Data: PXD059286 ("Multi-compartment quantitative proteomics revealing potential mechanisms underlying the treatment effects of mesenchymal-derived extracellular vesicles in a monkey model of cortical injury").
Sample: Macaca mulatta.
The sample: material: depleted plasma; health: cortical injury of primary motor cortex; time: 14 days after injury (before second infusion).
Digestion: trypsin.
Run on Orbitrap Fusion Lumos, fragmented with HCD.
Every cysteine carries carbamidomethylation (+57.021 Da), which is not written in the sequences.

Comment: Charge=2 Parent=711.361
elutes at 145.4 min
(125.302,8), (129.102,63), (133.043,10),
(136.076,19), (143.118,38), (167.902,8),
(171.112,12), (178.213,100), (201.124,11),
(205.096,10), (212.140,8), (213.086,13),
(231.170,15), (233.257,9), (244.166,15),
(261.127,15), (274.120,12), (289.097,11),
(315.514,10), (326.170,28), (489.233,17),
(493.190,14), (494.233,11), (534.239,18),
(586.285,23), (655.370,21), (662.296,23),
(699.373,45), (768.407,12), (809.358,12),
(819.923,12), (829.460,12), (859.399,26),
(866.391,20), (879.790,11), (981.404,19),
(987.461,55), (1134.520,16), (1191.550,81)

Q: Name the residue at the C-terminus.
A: That is valine (V).

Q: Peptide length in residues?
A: Its length is 12 residues.

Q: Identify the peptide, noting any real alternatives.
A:
1. DPLPYICQFGIV [98%]

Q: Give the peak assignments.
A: C(cam) immonium at 133.043; Y immonium at 136.076; b2 at 213.086; y2 at 231.170; b3 at 326.170; internal-PYIC at 534.239; b5 at 586.285; internal-PYICQ at 662.296; b6 at 699.373; internal-PYICQF at 809.358; b7 at 859.399; b8 at 987.461; b9 at 1134.520; b10 at 1191.550

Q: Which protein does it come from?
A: C-type lectin domain family 3 member B (CLEC3B, F6T0W5), residues 191 to 202 (shared; other genes: 1).

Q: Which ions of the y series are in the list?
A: y2.